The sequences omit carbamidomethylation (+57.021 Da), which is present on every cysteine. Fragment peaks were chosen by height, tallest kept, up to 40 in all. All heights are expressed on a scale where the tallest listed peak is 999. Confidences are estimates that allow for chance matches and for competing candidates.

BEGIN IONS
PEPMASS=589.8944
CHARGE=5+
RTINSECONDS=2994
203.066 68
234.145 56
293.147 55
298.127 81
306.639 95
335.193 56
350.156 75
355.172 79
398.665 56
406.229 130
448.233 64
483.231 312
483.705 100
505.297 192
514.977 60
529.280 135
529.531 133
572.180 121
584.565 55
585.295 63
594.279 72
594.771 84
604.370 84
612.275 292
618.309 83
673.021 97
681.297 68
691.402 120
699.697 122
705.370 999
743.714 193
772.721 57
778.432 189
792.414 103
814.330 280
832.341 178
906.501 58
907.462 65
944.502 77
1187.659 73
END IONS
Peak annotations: 234.145 is y2 +SK, 335.193 is y3 +T, 406.229 is y4 +A, 505.297 is y5 +V, 604.370 is y6 +V, 691.402 is y7 +S, 778.432 is y8 +S, 906.501 is y9 +Q, 1187.659 is y12 +PAL, 514.977 is y15+++ +VKK, 944.502 is y18++ +DDD, 673.021 is y19+++ +E, 705.370 is y20+++ +P, 743.714 is y21+++ +D, 772.721 is y22+++ +S, 832.341 is b7, 355.172 is b3-H2O, 483.231 is b4-H2O, 612.275 is b5-H2O, 306.639 is b5-H2O++, 350.156 is b6-H2O++, 814.330 is b7-H2O, 203.066 is internal SD, 572.180 is internal PEDDD
Interpretation: ESRQESDPEDDDVKKPALQSSVVATSK 99%
Precursor error: +3.2 ppm | Explained intensity: 75% | Bond coverage: 15 of 26 | Species: Homo sapiens | Order taken from the database: E1-E5, V13-K15, P16-L18, S26-K27

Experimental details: The sample comes from Homo sapiens. Conditions of this sample: strain: HEK293T; material: cells. Protease for the digest: trypsin. Fragmentation type: HCD.